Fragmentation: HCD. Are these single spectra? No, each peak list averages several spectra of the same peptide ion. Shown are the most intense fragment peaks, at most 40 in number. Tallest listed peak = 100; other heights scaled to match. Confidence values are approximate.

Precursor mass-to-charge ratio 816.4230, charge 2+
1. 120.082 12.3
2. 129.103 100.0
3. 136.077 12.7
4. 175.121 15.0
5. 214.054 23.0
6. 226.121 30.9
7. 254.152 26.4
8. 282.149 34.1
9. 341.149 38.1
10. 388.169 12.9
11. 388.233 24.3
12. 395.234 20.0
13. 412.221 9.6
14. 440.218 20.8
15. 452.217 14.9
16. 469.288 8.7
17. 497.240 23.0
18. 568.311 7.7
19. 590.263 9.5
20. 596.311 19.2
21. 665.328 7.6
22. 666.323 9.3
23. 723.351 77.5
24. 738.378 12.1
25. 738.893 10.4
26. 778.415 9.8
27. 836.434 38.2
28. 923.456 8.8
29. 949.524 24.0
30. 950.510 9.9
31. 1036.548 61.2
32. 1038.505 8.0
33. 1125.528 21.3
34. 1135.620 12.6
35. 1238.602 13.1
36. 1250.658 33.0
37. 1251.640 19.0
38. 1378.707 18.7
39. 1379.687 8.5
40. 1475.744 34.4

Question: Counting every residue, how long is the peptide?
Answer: 14 residues.

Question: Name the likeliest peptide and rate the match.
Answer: (cam)-VPQDVSLIGYDNVR (secure)

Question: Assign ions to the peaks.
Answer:
175.121,y1
388.233,y3
666.323,y5
723.351,y6
836.434,y7
949.524,y8
1036.548,y9
1135.620,y10
568.311,y10 2+
1250.658,y11
1378.707,y12
1475.744,y13
738.378,y13 2+
254.152,b2
497.240,b4
596.311,b5
665.328,b6-H2O
778.415,b7-H2O
129.103,a1
226.121,internal-PQ
341.149,internal-PQD
440.218,internal-PQDV
136.077,imm Y

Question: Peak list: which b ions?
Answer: b2, b4 and b5.